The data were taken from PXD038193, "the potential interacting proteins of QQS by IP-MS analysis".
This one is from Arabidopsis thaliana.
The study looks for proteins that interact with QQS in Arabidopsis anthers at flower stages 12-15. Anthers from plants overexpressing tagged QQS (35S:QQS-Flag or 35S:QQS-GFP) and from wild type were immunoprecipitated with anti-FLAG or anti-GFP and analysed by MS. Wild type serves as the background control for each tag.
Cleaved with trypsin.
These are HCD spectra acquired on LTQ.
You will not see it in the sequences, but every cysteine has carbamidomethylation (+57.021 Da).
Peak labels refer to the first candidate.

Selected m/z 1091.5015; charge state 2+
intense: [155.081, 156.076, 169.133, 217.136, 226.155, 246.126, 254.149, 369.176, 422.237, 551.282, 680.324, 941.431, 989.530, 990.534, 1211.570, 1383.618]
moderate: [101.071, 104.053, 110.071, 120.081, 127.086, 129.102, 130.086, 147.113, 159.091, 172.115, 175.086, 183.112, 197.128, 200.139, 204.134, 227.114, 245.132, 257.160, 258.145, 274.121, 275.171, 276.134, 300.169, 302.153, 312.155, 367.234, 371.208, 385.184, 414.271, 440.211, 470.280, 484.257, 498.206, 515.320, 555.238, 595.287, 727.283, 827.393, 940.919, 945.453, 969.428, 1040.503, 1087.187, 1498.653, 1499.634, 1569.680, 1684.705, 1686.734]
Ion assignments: 147.113 [y1 +K], 275.171 [y2 +Q], 422.237 [y3 +F], 551.282 [y4 +E], 680.324 [y5 +E], 827.393 [y6 +F], 941.431 [y7 +N], 1040.503 [y8 +V], 1211.570 [y10 +GN], 1383.618 [y12 +GD], 1498.653 [y13 +D], 1569.680 [y14 +A], 1684.705 [y15 +D], 940.919 [y17++ +PV], 969.428 [y18++ +G], 245.132 [b2 +MI], 302.153 [b3 +G], 129.102 [y1-H2O], 130.086 [y1-NH3], 257.160 [y2-H2O], 258.145 [y2-NH3], 595.287 [b6-H2O], 217.136 [a2], 127.086 [int. GP-CO], 155.081 [int. GP], 169.133 [int. PV-CO], 197.128 [int. PV], 254.149 [int. GPV], 276.134 [int. FQ], 312.155 [int. PVD], 367.234 [int. IGPV], 369.176 [int. GPVD], 385.184 [int. GNVN], 555.238 [int. PVDADG], 101.071 [Imm-Q], 104.053 [Imm-M], 120.081 [Imm-F]
Suggested sequence: MIGPVDADGDGNVNFEEFQK (very likely)
Theoretical neutral mass: 2180.9684 Da
Cleavages seen: 15 of 19
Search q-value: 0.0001
Protein match: Probable calcium-binding protein CML27 (CML27, Q9LE22)
Residues: 132-151